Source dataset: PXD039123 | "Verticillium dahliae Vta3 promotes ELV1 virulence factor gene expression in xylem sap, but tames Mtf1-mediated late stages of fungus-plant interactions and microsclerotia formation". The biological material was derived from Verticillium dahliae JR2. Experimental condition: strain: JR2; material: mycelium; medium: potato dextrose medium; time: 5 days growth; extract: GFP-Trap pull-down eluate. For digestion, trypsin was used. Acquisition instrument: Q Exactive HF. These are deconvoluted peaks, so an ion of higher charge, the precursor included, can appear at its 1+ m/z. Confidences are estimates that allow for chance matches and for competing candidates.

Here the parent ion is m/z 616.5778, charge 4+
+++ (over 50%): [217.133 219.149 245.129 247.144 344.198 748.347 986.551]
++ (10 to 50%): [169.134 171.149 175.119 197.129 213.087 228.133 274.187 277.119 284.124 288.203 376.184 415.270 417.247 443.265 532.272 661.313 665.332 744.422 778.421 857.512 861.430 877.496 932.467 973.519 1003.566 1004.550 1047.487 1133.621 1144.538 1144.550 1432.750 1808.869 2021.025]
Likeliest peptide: VPFVVLGNKIDHPDAISEDELR (high, 99%)
Mods: none
Mass error: +0.6 ppm
Share of listed intensity explained: 74%
Bonds covered: 14 of 21
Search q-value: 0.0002
Protein's organism: Verticillium dahliae
Observed mass: 2462.282 Da
Residues whose order the peaks leave open: V1-P2, V5-L6, G7-H12
What each peak is:
- 175.119: y1
- 288.203: y2
- 417.247: y3
- 532.272: y4
- 661.313: y5
- 748.347: y6
- 861.430: y7
- 932.467: y8
- 1047.487: y9
- 1144.550: y10
- 1808.869: y16
- 2021.025: y18
- 197.129: b2
- 344.198: b3
- 443.265: b4
- 169.134: a2
- 415.270: a4
- 213.087: internal PD
- 217.133: internal PF-CO
- 219.149: internal FV-CO
- 245.129: internal PF
- 247.144: internal FV
- 284.124: internal PDA